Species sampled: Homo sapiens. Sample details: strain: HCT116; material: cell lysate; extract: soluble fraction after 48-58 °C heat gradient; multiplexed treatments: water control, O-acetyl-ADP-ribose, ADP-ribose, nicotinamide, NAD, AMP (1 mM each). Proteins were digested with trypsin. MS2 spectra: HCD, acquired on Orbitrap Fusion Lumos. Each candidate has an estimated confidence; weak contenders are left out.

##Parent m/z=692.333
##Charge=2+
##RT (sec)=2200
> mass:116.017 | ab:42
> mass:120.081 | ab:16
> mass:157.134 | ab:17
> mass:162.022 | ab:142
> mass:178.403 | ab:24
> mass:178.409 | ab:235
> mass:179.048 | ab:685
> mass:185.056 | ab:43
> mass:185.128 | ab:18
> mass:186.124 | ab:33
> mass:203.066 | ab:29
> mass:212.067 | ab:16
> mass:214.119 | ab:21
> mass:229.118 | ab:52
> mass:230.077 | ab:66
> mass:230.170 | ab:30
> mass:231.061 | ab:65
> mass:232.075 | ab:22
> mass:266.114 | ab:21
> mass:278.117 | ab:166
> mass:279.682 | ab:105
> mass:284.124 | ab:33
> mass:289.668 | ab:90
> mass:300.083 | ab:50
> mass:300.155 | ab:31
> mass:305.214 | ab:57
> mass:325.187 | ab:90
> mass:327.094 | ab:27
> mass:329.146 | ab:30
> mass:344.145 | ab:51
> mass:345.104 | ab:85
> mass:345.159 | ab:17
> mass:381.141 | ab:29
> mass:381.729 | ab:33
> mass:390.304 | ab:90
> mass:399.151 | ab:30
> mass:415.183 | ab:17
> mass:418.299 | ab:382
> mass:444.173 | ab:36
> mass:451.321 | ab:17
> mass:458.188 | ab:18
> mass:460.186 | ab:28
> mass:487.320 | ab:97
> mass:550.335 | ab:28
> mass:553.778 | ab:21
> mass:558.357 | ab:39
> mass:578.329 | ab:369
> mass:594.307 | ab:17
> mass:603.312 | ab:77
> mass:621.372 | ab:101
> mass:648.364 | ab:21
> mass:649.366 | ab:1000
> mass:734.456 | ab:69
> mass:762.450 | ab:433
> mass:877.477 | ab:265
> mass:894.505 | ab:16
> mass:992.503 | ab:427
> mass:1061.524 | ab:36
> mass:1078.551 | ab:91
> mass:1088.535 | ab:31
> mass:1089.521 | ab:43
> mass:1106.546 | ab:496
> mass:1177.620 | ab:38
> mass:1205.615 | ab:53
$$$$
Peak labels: internal-AL-28 (157.134), y1 (179.048), internal-AL (185.128), internal-NV-28 (186.124), internal-DD-28 (203.066), internal-NV (214.119), internal-LD (229.118), internal-DN (230.077), internal-DD (231.061), internal-C(cam)A (232.075), y2 (278.117), internal-ALD (300.155), cleaved tag (305.214), internal-DNV (329.146), internal-LDD (344.145), internal-DDN (345.104), internal-C(cam)AL (345.159), a1 (390.304), internal-ALDD (415.183), b1 (418.299), internal-DDNV (444.173), internal-LDDN (458.188), internal-C(cam)ALD (460.186), a2 (550.335), b2 (578.329), a3 (621.372), b3 (649.366), a4 (734.456), b4 (762.450), b5 (877.477), b6 (992.503), a7 (1078.551), b7-18 (1088.535), b7-17 (1089.521), b7 (1106.546), a8 (1177.620), b8 (1205.615)
Hits:
1) (tmtpro)-IC(cam)ALDDNVC(cam)	firm
Modified residues: a TMTpro tag on the N-terminus, carbamidomethylation on C2 and carbamidomethylation on C9 | Explained intensity: 80% | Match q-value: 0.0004 | Protein: Proteasome subunit alpha type-7 (PSMA7, O14818) | Protein positions: 62-70 | Protein's organism: Homo sapiens | Measured neutral mass: 1382.651 Da | Residues whose order the peaks leave open: none